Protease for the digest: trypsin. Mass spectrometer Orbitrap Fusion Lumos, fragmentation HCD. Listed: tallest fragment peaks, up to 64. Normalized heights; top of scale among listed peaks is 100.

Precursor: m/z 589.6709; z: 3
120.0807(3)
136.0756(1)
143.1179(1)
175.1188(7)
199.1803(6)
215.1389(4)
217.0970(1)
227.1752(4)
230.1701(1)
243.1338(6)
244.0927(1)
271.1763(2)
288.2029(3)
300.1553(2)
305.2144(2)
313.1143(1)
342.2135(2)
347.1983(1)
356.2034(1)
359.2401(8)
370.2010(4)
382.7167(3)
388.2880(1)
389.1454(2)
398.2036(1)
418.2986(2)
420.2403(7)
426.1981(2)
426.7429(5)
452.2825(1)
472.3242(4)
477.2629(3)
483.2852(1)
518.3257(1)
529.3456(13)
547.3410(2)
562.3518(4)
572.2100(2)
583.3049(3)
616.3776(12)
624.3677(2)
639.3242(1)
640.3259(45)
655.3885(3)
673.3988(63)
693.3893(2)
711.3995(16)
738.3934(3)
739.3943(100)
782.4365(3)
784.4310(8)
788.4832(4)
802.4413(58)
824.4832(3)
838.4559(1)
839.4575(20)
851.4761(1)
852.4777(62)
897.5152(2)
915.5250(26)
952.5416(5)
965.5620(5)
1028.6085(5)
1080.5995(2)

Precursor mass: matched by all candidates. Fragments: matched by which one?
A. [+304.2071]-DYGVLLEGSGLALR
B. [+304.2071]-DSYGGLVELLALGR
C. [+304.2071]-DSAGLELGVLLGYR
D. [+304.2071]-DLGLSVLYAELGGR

The peptide is [+304.2071]-DYGVLLEGSGLALR (A). Compare the matched b and y ions: 16 for A, 3 for B, 2 for C and 2 for D.

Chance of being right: 99%
Peak labels: 136.0756 = Imm-Y, 175.1188 = y1, 199.1803 = int(LL-CO), 215.1389 = int(LE-CO), 227.1752 = int(LL), 243.1338 = int(LE), 271.1763 = y2-NH3, 288.2029 = y2, 300.1553 = int(LEG), 305.2144 = intact tag, 342.2135 = y3-NH3, 359.2401 = y3, 420.2403 = b1, 472.3242 = y4, 529.3456 = y5, 583.3049 = b2, 616.3776 = y6, 640.3259 = b3, 655.3885 = y7-H2O, 673.3988 = y7, 711.3995 = a4, 739.3943 = b4, 784.4310 = y8-H2O, 802.4413 = y8, 824.4832 = a5, 852.4777 = b5, 897.5152 = y9-H2O, 915.5250 = y9, 965.5620 = b6, 1028.6085 = y10